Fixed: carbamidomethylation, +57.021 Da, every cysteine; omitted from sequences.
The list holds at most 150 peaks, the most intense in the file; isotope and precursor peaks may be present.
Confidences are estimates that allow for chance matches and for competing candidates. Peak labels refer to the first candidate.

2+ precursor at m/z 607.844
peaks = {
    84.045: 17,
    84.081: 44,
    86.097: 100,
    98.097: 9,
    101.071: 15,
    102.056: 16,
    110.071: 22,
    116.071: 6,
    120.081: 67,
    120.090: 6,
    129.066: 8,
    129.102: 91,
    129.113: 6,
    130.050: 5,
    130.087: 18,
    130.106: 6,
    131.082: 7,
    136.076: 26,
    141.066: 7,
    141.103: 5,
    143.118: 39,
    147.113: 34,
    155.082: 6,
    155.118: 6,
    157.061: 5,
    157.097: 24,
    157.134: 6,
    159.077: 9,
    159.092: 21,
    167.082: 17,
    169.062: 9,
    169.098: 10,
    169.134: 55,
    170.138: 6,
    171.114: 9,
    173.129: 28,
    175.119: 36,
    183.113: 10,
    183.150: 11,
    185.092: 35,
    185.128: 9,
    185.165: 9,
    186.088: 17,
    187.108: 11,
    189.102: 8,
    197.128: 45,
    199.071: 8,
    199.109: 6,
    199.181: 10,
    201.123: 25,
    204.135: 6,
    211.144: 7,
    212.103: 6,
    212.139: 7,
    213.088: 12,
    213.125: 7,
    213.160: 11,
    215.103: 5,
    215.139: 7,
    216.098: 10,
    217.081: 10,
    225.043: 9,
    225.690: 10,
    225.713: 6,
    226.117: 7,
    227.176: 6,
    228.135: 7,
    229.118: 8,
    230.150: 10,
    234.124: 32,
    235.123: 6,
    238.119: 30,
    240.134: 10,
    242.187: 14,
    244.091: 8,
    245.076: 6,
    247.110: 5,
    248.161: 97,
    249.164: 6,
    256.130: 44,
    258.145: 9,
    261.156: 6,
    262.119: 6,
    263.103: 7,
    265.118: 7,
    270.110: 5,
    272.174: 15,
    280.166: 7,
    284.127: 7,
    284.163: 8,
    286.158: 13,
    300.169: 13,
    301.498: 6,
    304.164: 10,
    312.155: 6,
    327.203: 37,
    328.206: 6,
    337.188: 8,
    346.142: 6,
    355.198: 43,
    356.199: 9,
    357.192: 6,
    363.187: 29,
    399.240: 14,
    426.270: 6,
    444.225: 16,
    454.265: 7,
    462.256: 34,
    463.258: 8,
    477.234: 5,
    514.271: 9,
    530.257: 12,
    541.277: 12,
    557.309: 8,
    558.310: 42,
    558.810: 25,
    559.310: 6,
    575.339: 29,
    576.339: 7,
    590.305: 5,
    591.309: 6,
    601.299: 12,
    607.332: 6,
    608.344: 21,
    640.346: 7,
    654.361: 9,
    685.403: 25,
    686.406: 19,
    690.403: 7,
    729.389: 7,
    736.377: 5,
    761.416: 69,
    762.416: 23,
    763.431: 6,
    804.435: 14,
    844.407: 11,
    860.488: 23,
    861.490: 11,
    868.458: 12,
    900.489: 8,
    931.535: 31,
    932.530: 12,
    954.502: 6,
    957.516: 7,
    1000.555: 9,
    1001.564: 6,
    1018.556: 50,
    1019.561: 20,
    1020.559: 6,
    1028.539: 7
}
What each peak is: y1 (147.113); y2 (248.161); y3 (363.187); y4 (462.256); y5 (575.339); y6 (761.416); y7 (860.488); y9 (1018.556); y10^2 (558.310); b2 (197.128); b3 (284.163); b4 (355.198); b5 (454.265); b6 (640.346); y1-H2O (129.102); y1-NH3 (130.087); y2-H2O (230.150); y9-H2O (1000.555); b4-H2O (337.188); a2 (169.134); a4 (327.203); a5 (426.270); int PSA-H2O (238.119); int SAV-H2O (240.134); int PSA (256.130); int SAV (258.145); int AVW (357.192); int VWI (399.240); int SAVW (444.225); int PSAVW (541.277); int PSAVWI (654.361); Imm-K-NH3 (84.081); Imm-L/I (86.097); Imm-W (159.092); a2+i (170.138); y2+i (249.164); a4+i (328.206); b4+i (356.199); y4+i (463.258); y10^2+i (558.810); y10^2+2i (559.310); y5+i (576.339); y6+i (762.416); y7+i (861.490); y9-H2O+i (1001.564); y9+i (1019.561); y9+2i (1020.559)
Match: VPSAVWIVDTK (very strong, 99%)
Modifications: none | Elemental formula: C57H91N13O16 | Matched intensity: 51% | Bonds covered: 10 of 10 | Protein match: Small ribosomal subunit protein uS2 (rpsB, A0ABY6ICF2) | Position in protein: 158-168 | Measured neutral mass: 1213.673 Da

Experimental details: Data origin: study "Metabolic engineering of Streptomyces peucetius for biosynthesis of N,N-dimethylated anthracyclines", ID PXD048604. The material is from Streptomyces peucetius subsp. caesius. Peptides were produced with trypsin as the protease. How were the spectra acquired? On Q Exactive HF, using HCD.